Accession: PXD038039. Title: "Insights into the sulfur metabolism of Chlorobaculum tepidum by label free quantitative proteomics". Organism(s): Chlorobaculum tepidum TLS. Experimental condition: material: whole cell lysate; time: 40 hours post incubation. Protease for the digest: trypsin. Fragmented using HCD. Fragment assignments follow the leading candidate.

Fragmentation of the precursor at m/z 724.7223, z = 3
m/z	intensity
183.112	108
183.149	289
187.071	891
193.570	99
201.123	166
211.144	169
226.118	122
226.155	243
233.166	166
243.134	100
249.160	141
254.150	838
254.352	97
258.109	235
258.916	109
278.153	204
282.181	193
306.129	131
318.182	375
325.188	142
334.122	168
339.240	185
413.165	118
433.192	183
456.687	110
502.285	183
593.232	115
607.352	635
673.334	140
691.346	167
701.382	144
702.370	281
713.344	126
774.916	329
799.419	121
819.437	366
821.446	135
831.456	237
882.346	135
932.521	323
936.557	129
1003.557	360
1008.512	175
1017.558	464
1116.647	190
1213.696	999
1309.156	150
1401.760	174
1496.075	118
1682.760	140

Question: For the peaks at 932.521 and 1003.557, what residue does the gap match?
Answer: A gap of 71.036 fits alanine (A), residue mass 71.037.

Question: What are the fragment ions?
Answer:
  278.153 y2 +MK
  691.346 y6
  819.437 y7 +K
  932.521 y8 +I
  1003.557 y9 +A
  502.285 y9(2+)
  1116.647 y10 +I
  1213.696 y11 +P
  607.352 y11(2+)
  1401.760 y13 +GM
  701.382 y13(2+)
  774.916 y14(2+) +F
  831.456 y15(2+) +L
  187.071 b2 +GE
  258.109 b3 +A
  673.334 y6-H2O
  183.149 internal PI-CO
  211.144 internal PI
  226.118 internal APG
  254.150 internal PGV
  282.181 internal PIA
  318.182 internal LFG
  325.188 internal APGV
  433.192 internal FGMP

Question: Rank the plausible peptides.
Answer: GEAPGVLFGMPIAIKDNIAMK
Estimated confidence: firm